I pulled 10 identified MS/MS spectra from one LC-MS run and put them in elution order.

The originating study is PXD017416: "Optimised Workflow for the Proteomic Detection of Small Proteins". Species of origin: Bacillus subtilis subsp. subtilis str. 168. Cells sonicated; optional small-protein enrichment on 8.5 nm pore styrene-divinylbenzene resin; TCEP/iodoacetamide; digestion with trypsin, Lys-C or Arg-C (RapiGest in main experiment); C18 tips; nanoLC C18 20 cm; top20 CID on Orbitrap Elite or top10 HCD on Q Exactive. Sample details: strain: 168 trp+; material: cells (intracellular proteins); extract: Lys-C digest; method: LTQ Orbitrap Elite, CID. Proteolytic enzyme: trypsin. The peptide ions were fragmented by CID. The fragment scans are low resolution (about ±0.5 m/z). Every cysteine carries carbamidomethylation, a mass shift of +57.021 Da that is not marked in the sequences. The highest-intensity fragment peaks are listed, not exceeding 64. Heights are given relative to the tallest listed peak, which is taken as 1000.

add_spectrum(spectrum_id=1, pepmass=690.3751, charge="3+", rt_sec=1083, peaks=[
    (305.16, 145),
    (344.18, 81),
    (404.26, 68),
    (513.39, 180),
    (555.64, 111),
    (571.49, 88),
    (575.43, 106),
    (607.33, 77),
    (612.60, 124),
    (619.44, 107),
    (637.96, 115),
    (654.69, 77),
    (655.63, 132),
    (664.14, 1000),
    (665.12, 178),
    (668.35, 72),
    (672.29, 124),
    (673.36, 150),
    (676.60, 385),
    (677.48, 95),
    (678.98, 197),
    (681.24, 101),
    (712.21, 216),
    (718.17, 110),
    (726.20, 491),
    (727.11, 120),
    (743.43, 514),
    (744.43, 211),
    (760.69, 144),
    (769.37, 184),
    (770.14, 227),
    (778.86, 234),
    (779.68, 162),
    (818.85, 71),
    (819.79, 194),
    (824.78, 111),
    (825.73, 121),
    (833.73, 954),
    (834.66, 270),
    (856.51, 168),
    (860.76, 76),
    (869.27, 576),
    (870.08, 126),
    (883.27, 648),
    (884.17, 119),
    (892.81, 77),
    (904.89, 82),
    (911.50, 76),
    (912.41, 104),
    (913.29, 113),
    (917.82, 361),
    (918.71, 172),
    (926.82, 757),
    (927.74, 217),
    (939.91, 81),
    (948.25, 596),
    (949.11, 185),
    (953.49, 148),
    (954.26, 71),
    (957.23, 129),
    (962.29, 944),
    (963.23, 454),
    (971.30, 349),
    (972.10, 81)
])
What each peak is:
305.16	y3 +SAK
404.26	y4 +V
619.44	y6 +SQ
607.33	y11++
664.14	y12++ +L
778.86	y14++ +TE
957.23	y17++ +LNE
743.43	b6
856.51	b7 +L
953.49	b8 +P
555.64	b9++ +R
612.60	b10++ +N
676.60	b11++ +Q
726.20	b12++ +V
769.37	b13++ +S
833.73	b14++ +Q
883.27	b15++ +V
926.82	b16++ +S
962.29	b17++ +A
513.39	b4 or b13+++
744.43	b6 iso1
Best candidate: RLNETELPRNQVSQVSAK
Conf.: 99%
Elemental formula: C86H149N29O30; Calculated monoisotopic mass: 2068.1025 Da; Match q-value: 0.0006

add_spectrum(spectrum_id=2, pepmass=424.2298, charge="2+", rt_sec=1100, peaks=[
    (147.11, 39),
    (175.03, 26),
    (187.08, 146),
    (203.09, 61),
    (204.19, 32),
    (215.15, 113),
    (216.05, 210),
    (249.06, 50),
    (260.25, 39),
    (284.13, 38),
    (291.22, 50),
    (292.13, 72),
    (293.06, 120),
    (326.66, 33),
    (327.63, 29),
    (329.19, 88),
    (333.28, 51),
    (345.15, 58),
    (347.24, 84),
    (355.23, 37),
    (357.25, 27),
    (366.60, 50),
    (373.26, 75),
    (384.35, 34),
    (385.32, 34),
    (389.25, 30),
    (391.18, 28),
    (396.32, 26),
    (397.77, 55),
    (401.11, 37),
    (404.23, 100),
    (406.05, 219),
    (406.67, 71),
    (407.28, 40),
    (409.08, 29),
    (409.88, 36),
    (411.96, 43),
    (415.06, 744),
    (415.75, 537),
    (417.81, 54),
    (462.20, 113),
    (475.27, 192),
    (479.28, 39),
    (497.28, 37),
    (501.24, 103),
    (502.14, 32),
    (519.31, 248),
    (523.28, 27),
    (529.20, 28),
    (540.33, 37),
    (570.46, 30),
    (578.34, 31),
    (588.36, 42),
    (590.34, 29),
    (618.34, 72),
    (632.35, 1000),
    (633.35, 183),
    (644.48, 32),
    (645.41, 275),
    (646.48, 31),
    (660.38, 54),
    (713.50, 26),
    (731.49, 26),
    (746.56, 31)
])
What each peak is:
147.11	y1 +K
260.25	y2 +L
347.24	y3 +S
475.27	y4 +Q
645.41	y6 +GI
203.09	b2 +DS
373.26	b4 +GI
501.24	b5 +Q
329.19	y3-H2O
355.23	b4-H2O
175.03	a2
415.06	p-H2O++
502.14	b5 iso1
646.48	y6 iso1
Best candidate: DSGIQSLK
Conf.: 99%
Elemental formula: C35H62N10O14; Calculated monoisotopic mass: 846.4447 Da; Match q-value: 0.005

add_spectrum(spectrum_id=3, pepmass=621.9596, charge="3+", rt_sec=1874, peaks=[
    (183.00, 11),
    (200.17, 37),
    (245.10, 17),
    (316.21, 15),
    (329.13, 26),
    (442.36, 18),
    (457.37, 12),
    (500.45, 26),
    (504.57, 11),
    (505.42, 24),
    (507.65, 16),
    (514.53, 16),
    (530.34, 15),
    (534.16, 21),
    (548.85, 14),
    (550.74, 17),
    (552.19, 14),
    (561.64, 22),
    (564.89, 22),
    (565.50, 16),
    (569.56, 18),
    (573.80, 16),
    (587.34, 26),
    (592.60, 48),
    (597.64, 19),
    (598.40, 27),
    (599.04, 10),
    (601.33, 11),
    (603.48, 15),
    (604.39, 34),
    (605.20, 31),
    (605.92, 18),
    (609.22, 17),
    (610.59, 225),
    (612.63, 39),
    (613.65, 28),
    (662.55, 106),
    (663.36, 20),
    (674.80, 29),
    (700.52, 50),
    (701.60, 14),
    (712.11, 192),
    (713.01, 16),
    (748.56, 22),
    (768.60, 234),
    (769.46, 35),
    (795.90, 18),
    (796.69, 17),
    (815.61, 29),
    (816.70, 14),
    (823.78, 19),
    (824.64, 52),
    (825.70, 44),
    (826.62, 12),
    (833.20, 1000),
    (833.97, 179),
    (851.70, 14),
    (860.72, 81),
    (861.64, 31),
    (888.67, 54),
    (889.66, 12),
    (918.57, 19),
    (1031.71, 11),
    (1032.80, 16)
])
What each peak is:
534.16	y8++
662.55	y11++ +NAA
712.11	y12++ +V
768.60	y13++ +L
833.20	y14++ +E
598.40	y15+++ +Q
200.17	b2 +AQ
329.13	b3 +E
Best candidate: AQELVNAAHEFCPYSK
Conf.: 99%
Elemental formula: C82H122N22O26S; Calculated monoisotopic mass: 1862.8621 Da; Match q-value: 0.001

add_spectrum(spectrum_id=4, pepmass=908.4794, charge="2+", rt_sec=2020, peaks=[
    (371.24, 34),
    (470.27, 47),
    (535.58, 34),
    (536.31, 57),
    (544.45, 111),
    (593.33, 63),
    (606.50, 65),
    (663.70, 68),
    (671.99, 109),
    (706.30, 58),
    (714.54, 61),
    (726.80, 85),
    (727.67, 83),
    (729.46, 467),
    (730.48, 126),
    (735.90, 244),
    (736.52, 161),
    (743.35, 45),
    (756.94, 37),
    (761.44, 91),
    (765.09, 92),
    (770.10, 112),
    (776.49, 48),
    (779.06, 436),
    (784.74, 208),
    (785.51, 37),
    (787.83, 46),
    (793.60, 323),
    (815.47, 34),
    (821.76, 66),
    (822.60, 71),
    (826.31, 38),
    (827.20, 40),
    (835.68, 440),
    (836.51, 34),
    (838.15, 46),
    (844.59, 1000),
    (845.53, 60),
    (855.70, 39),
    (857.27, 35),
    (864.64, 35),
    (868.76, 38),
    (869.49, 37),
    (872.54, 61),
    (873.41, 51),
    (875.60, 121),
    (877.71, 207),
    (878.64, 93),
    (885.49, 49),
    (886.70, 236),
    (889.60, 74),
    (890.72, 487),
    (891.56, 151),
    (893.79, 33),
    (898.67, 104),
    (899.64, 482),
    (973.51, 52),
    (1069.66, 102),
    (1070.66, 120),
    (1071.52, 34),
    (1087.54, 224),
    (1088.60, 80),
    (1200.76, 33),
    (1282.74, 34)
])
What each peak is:
729.46	y6
844.59	y7 +D
735.90	y12++
793.60	y13++ +D
885.49	b7
1087.54	b9 +SD
544.45	b9++
779.06	b13++
835.68	b14++ +I
371.24	y3-H2O
784.74	y13-H2O++
1069.66	b9-H2O
1282.74	b11-NH3
899.64	p-H2O++
730.48	y6 iso1
845.53	y7 iso1
1088.60	b9 iso1
Best candidate: TEDRNRISDLVQEIK
Conf.: 99%
Elemental formula: C75H130N24O28; Calculated monoisotopic mass: 1814.9486 Da; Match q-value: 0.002

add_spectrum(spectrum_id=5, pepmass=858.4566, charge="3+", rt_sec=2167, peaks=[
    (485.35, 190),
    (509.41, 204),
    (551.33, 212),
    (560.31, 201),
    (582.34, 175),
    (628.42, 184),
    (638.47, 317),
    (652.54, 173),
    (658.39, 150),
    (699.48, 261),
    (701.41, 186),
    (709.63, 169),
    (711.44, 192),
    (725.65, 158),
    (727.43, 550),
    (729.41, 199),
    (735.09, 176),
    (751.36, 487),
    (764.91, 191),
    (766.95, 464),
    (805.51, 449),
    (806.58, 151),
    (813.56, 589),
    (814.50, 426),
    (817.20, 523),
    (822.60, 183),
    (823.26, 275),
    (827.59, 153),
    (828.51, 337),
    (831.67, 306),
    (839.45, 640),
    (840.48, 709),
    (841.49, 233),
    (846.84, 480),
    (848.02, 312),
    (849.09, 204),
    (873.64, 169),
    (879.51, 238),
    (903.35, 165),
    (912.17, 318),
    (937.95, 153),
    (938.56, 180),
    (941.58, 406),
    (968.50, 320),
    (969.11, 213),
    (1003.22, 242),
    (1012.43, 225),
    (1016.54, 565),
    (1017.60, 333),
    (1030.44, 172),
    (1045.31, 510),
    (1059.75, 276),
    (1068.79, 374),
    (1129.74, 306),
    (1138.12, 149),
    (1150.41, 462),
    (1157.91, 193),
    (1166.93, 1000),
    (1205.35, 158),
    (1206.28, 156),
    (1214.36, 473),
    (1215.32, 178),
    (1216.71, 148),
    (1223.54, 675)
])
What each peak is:
551.33	y4
638.47	y5 +S
751.36	y6 +L
879.51	y7 +Q
1016.54	y8 +H
1129.74	y9 +I
1216.71	y10 +S
652.54	y11++ +S
709.63	y12++ +N
817.20	y15++ +GTG
873.64	y16++ +I
937.95	y17++ +E
1045.31	y19++ +TI
1138.12	y21++ +AD
1166.93	y22++ +G
1223.54	y23++ +L
485.35	b5
699.48	b7 +TI
828.51	b8 +E
941.58	b9 +I
912.17	b18++
968.50	b19++ +L
1012.43	b20++ +S
1068.79	b21++ +L
1150.41	b22++ +Y
1214.36	b23++ +Q
1003.22	b20-H2O++
1059.75	b21-H2O++
1205.35	b23-H2O++
1017.60	y8 iso1
Best candidate: KLGADTIEIGTGNSSIHQLSLYQK
Conf.: 99%
Elemental formula: C112H185N31O38; Calculated monoisotopic mass: 2572.3497 Da; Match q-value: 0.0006

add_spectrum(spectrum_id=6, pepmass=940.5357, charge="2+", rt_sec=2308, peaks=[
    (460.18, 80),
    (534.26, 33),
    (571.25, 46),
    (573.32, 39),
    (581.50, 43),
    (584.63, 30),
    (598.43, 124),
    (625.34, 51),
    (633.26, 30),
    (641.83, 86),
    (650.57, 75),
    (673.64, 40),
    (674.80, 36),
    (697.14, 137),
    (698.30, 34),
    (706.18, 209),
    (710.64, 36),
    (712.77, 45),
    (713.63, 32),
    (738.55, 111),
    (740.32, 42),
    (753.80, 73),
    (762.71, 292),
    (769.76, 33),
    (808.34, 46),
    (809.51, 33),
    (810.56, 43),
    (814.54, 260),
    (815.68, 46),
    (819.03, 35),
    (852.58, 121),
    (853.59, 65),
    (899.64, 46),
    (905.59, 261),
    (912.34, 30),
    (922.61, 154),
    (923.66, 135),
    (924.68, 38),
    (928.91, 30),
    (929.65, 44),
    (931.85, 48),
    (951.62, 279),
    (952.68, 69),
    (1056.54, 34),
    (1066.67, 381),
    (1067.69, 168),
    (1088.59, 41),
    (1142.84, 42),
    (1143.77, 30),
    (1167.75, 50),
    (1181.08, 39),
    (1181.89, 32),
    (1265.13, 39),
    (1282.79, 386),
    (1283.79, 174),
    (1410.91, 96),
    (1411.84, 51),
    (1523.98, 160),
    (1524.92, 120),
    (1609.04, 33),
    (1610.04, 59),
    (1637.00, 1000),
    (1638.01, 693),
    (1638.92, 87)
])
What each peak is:
598.43	y5
814.54	y7 +TD
929.65	y8 +D
625.34	b6
738.55	b7 +I
852.58	b8 +N
951.62	b9 +V
1066.67	b10 +D
1167.75	b11 +T
1282.79	b12 +D
641.83	b12++
1410.91	b13 +Q
1523.98	b14 +I
762.71	b14++
1637.00	b15 +I
581.50	y5-NH3
710.64	a7
1609.04	a15
815.68	y7 iso1
853.59	b8 iso1
952.68	b9 iso1
1067.69	b10 iso1
1283.79	b12 iso1
1524.92	b14 iso1
1638.01	b15 iso1
Best candidate: AAVLNRINVDTDQIIPK
Conf.: 99%
Elemental formula: C82H142N24O26; Calculated monoisotopic mass: 1879.0527 Da; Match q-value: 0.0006

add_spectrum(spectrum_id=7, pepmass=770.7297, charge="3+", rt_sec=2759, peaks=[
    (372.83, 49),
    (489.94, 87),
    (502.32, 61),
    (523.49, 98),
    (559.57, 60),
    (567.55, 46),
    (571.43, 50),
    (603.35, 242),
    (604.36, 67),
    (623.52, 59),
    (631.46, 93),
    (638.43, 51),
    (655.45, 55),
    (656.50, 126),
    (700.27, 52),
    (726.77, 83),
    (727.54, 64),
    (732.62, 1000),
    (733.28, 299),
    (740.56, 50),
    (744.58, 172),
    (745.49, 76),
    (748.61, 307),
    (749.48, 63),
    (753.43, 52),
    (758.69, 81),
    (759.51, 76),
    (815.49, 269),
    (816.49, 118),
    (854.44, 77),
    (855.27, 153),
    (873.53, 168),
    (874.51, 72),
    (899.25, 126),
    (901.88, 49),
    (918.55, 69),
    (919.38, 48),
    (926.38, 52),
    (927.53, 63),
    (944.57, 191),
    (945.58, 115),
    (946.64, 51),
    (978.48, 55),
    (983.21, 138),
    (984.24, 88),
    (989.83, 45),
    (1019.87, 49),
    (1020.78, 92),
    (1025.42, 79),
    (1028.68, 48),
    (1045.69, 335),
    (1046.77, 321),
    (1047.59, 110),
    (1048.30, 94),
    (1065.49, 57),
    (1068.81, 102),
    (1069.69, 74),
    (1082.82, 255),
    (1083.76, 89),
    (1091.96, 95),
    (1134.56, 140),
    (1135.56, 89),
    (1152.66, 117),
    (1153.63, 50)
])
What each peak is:
631.46	y5
744.58	y6 +I
372.83	y6++
873.53	y7 +E
944.57	y8 +A
1045.69	y9 +T
523.49	y9++
623.52	y11++ +SI
748.61	y13++ +YS
854.44	y15++ +PD
732.62	y19+++
603.35	b5
815.49	b7 +PD
978.48	b8 +Y
489.94	b8++
1065.49	b9 +S
1152.66	b10 +S
918.55	b16++
983.21	b17++ +E
1082.82	b19++ +QA
927.53	y8-NH3
1028.68	y9-NH3
1134.56	b10-H2O
604.36	b5 iso1
745.49	y6 iso1
816.49	b7 iso1
874.51	y7 iso1
945.58	y8 iso1
1135.56	b10-H2O iso1
1153.63	b10 iso1
Best candidate: DRAFLPDYSSITAEIREQAK
Conf.: 99%
Elemental formula: C101H160N28O34; Calculated monoisotopic mass: 2309.1652 Da; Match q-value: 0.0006

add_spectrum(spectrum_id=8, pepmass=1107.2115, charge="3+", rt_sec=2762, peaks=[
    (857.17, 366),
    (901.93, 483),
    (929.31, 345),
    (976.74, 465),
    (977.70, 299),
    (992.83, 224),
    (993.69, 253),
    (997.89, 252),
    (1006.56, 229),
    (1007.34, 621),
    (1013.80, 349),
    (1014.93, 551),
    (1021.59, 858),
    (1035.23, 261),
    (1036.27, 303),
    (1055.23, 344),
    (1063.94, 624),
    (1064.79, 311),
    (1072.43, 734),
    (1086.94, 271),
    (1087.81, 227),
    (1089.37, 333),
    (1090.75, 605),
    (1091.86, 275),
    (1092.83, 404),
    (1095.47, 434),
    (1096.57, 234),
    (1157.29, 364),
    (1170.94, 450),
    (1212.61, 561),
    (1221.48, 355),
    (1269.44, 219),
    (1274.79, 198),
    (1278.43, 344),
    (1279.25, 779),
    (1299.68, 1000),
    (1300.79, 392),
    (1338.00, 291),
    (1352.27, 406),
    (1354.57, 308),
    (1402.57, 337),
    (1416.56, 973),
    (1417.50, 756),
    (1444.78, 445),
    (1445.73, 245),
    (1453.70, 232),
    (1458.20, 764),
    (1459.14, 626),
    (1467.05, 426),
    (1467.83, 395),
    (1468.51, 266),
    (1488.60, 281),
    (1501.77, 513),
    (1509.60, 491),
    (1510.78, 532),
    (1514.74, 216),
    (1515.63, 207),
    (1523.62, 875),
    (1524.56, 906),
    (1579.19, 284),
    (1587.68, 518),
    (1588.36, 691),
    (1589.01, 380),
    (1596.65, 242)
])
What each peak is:
857.17	b14++
1006.56	b16++ +WL
1035.23	b17++ +G
1170.94	b20++ +GTL
1221.48	b21++ +T
1278.43	b22++ +N
1416.56	b24++ +FE
1467.05	b25++ +T
1523.62	b26++ +I
Best candidate: EEAQRSGMYYVNQRWLGGTLTNFETIQK
Conf.: 90%
Elemental formula: C146H223N41O46S; Calculated monoisotopic mass: 3318.6092 Da; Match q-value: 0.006

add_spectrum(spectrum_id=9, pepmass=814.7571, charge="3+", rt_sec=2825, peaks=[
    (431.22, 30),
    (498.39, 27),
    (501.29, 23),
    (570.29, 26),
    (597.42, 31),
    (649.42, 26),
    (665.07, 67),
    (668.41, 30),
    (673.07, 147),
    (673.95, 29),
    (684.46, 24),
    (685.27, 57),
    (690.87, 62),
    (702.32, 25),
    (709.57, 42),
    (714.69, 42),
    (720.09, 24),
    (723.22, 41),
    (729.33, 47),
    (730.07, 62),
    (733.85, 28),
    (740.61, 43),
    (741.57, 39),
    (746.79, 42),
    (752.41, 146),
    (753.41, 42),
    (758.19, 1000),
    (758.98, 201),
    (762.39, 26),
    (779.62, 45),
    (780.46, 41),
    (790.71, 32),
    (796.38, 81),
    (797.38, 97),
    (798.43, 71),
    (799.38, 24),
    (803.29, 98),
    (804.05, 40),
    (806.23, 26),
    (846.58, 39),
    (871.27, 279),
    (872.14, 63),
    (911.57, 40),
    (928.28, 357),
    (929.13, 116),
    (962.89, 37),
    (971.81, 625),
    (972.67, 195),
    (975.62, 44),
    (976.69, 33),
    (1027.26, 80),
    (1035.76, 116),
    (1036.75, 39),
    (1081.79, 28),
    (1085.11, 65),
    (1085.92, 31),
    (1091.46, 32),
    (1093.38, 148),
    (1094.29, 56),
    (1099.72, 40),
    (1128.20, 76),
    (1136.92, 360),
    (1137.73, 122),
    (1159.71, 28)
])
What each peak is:
846.58	y9
975.62	y10 +E
1159.71	y12 +AI
673.07	y14++ +NA
871.27	y18++
971.81	y20++ +SN
1035.76	y21++ +Q
1093.38	y22++ +D
1136.92	y23++ +S
501.29	b5
702.32	b7 +SN
570.29	b6-H2O
797.38	b8-H2O
758.19	y16++ or y23+++
928.28	y19++ or b9
976.69	y10 iso1
Best candidate: GISDQSNLLGLNAAIEAARAGESGK
Conf.: 90%
Elemental formula: C101H172N32O38; Calculated monoisotopic mass: 2441.2510 Da; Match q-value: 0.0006

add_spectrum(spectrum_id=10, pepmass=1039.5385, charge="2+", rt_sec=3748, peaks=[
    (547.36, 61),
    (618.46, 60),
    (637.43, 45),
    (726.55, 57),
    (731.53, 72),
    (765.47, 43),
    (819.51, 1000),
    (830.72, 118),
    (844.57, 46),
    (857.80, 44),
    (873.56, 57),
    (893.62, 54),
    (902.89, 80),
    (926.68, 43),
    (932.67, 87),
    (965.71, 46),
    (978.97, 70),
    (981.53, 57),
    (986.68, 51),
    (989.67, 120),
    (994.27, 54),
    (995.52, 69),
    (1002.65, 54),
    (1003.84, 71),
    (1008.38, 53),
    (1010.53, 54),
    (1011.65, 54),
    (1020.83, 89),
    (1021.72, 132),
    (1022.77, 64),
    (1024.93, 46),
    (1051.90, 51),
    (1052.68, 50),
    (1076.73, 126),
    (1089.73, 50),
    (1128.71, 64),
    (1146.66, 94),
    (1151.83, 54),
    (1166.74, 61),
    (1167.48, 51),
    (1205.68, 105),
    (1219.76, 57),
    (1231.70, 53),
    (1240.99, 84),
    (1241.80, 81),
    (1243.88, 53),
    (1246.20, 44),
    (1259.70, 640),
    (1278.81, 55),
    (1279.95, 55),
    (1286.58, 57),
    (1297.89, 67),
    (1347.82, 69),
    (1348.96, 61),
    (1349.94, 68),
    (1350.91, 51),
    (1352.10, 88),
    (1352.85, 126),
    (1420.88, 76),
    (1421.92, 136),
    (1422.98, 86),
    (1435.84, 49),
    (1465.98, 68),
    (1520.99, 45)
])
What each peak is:
819.51	y7
932.67	y8 +I
989.67	y9 +G
1076.73	y10 +S
1205.68	y11 +E
1352.85	y12 +F
1465.98	y13 +L
726.55	b6
873.56	b7 +F
1002.65	b8 +E
1089.73	b9 +S
1146.66	b10 +G
1259.70	b11 +I
1128.71	b10-H2O
Best candidate: EEQIILFESGIPGFLEEK
Conf.: 90%
Elemental formula: C96H148N20O31; Calculated monoisotopic mass: 2077.0619 Da; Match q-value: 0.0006